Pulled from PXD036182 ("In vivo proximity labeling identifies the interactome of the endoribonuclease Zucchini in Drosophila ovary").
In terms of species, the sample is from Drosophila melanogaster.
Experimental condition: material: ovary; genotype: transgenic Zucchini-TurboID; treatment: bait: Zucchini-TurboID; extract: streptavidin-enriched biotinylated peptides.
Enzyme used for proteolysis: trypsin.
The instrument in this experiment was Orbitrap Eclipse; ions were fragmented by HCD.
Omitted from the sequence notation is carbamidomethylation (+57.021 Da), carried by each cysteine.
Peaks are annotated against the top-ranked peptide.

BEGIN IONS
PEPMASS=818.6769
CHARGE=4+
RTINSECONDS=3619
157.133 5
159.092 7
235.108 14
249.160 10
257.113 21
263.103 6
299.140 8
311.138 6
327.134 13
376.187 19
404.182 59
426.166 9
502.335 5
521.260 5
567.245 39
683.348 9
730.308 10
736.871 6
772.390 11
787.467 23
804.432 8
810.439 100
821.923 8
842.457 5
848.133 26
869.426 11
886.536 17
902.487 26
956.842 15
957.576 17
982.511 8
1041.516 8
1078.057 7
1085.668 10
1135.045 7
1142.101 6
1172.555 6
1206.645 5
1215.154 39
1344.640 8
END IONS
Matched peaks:
mz,ion
502.335,y4
787.467,y7 +GVE
886.536,y8 +V
957.576,y9 +A
1085.668,y10 +K
1215.154,y23^2
810.439,y23^3
848.133,y24^3 +L
902.487,y25^3 +Y
956.842,y26^3 +Y
257.113,b2 +(+42.01)-VD
404.182,b3 +F
567.245,b4 +Y
730.308,b5 +Y
1206.645,y23-NH3^2
376.187,a3
235.108,int(DF-CO)
263.103,int(DF)
299.140,int(YY-CO)
311.138,int(FY)
327.134,int(YY)
426.166,int(DFY)
Top candidate: (+42.01)-VDFYYLPGSSPCRSVIMTAKAVGVELNKK, high
Modified residues: acetylation on the N-terminus
Calculated monoisotopic mass: 3270.6781 Da
Precursor mass error: +0.1 ppm
Protein: Glutathione S-transferase D1 (GstD1, P20432)
Protein positions: 2-30
Neutral mass: 3270.678 Da
Order not shown by the fragments: V1-D2, P7-A19, G23-E25, L26-K29